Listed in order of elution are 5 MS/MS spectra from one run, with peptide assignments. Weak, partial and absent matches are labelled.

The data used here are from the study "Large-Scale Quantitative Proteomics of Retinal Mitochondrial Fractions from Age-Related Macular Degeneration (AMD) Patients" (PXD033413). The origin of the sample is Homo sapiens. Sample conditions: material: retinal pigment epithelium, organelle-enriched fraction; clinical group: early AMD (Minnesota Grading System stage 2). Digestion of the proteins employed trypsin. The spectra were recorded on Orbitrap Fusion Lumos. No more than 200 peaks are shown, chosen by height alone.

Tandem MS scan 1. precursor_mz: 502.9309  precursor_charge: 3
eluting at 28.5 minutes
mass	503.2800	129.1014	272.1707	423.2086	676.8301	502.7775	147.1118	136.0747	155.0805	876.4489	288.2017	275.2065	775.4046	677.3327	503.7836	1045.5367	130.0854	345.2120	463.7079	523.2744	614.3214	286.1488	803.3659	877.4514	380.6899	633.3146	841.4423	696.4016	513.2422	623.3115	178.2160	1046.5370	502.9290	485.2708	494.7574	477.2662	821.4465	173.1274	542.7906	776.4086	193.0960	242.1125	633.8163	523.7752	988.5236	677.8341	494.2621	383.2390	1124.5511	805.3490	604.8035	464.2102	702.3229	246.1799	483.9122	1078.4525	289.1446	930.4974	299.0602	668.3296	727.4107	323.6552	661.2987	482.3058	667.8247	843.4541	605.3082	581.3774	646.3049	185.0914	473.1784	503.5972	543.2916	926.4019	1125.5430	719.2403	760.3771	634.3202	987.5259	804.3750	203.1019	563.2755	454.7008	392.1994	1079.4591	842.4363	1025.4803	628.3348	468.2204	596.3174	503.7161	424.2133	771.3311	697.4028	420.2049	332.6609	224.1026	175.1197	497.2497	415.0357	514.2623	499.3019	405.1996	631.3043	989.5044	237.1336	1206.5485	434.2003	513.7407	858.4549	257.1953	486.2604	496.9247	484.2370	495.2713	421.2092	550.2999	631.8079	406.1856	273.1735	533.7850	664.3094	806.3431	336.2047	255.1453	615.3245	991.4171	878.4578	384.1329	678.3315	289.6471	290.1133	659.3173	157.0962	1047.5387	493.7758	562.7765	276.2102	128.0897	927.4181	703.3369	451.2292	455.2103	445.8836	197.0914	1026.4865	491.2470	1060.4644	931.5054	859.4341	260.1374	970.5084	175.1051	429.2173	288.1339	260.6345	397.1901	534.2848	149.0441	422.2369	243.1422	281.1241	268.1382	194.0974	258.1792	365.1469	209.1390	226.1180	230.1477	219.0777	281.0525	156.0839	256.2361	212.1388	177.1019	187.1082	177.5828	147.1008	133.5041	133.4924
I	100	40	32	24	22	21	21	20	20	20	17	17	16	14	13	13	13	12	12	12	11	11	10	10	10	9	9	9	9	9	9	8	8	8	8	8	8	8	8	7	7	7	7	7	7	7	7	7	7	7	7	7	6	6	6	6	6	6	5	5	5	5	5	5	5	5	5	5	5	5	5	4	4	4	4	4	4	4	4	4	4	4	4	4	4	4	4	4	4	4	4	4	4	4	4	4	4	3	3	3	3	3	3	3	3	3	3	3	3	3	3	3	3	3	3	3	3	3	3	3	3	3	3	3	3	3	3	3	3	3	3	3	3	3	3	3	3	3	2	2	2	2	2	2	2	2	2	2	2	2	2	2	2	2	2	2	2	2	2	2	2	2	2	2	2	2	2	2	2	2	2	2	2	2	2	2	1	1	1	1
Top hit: ERHPGSFDVVHVK 0.99
Monoisotopic mass: 1505.7739 Da
Fragment matches: 129.1014 y1-H2O, 130.0854 y1-NH3, 147.1118 y1, 203.1019 b3-H2O^2+, 224.1026 internal PGS-H2O, 242.1125 internal PGS, 246.1799 y2, 260.6345 b4^2+, 268.1382 b2-H2O, 286.1488 b2, 289.1446 b5^2+, 289.6471 b5^2+ isotope, 323.6552 b6-H2O^2+, 332.6609 b6^2+, 336.2047 internal VVH, 383.2390 y3, 397.1901 b7-H2O^2+, 405.1996 b3-H2O, 406.1856 b3-NH3, 422.2369 y7^2+, 423.2086 b3, 424.2133 b3 isotope, 451.2292 internal DVVH, 454.7008 b8-H2O^2+, 463.7079 b8^2+, 464.2102 b8^2+ isotope, 482.3058 y4, 494.2621 y9^2+, 496.9247 precursor-H2O^3+, 497.2497 precursor-NH3^3+, 502.9290 precursor^3+, 513.2422 b9^2+, 513.7407 b9^2+ isotope, 533.7850 y10-H2O^2+, 534.2848 y10-H2O^2+ isotope, 542.7906 y10^2+, 543.2916 y10^2+ isotope, 562.7765 b10^2+, 581.3774 y5, 631.3043 b11^2+, 631.8079 b11^2+ isotope, 646.3049 b6-H2O, 664.3094 b6, 696.4016 y6, 697.4028 y6 isotope, 926.4019 b8, 930.4974 y8, 931.5054 y8 isotope, 987.5259 y9, 1025.4803 b9, 1026.4865 b9 isotope, 1124.5511 b10

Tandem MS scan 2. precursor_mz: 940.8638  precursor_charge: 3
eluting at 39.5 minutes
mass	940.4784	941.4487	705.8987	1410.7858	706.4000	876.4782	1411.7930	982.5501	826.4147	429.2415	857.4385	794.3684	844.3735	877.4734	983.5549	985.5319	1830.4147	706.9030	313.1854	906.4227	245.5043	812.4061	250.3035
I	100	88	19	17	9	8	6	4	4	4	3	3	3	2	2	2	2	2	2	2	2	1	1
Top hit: QRLRQLENGTTLGQSPLGQIQLTIR 0.60
Fragment matches: 705.8987 b12^2+, 706.4000 b12^2+ isotope, 706.9030 b12^2+ 2nd isotope, 1410.7858 b12, 1411.7930 b12 isotope

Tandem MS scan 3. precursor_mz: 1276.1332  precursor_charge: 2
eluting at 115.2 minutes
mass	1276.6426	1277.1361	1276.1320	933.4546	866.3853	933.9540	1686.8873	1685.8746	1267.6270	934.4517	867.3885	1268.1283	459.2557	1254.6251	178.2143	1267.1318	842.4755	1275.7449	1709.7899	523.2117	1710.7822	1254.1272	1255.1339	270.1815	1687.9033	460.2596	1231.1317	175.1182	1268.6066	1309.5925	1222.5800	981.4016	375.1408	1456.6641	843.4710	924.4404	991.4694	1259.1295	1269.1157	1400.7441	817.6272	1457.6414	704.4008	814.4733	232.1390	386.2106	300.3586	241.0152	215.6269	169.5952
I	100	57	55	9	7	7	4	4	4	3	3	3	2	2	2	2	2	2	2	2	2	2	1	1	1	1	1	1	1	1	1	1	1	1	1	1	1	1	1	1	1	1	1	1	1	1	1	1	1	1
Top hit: GVILTSDRPGVFSAGLDLTEMC(+57.02)GR 0.90
Monoisotopic mass: 2550.2570 Da
Fragment matches: 175.1182 y1, 232.1390 y2, 270.1815 b3, 375.1408 y3-NH3, 523.2117 y4, 814.4733 a8, 842.4755 b8, 866.3853 y7, 867.3885 y7 isotope, 924.4404 y17-H2O^2+, 933.4546 y17^2+, 933.9540 y17^2+ isotope, 934.4517 y17^2+ 2nd isotope, 981.4016 y8, 1267.1318 precursor-H2O^2+, 1267.6270 precursor-NH3^2+, 1268.1283 precursor-NH3^2+ isotope, 1276.1320 precursor^2+, 1276.6426 precursor^2+ isotope, 1277.1361 precursor^2+ 2nd isotope, 1309.5925 y12, 1400.7441 b14, 1456.6641 y13, 1685.8746 b17, 1686.8873 b17 isotope, 1687.9033 b17 2nd isotope, 1709.7899 y16, 1710.7822 y16 isotope

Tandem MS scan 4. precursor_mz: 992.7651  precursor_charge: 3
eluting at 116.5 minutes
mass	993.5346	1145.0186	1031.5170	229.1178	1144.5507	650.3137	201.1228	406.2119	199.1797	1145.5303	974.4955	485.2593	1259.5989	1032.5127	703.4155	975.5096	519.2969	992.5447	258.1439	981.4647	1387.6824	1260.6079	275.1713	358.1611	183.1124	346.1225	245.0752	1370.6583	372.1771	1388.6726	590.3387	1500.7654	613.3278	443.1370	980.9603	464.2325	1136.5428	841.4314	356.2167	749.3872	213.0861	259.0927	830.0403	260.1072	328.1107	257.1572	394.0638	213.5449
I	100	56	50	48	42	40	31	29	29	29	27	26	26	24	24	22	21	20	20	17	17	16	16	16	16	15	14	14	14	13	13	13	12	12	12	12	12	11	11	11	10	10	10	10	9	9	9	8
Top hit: LDETDDPDDYGDRESGC(+57.02)SFVLALMQK 0.90
Monoisotopic mass: 2975.2801 Da
Fragment matches: 201.1228 a2, 229.1178 b2, 258.1439 y2-NH3, 275.1713 y2, 346.1225 internal DET, 358.1611 b3, 406.2119 y3, 519.2969 y4, 590.3387 y5, 703.4155 y6, 980.9603 y17^2+, 981.4647 y17^2+ isotope
Further peaks fit a co-eluting peptide: IIEELQDLGPQVWSETK [z=2] - 356.2167 b3, 464.2325 y4, 485.2593 b4, 650.3137 y5, 749.3872 y6, 841.4314 b7, 974.4955 y8, 1031.5170 y9, 1387.6824 y12, 1500.7654 y13

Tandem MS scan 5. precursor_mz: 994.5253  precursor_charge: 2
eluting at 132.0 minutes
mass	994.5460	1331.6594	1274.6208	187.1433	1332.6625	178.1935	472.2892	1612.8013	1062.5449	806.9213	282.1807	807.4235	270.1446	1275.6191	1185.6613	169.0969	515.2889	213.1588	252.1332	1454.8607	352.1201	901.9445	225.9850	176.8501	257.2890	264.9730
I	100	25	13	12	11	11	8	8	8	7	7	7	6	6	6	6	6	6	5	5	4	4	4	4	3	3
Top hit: VLYPALGPDGSALFDTVPR 0.90
Monoisotopic mass: 1987.0415 Da
Fragment matches: 169.0969 internal PA, 213.1588 b2, 282.1807 internal PAL, 472.2892 y4, 806.9213 y16^2+, 807.4235 y16^2+ isotope, 1062.5449 y10, 1274.6208 y12, 1275.6191 y12 isotope, 1331.6594 y13, 1332.6625 y13 isotope, 1612.8013 y16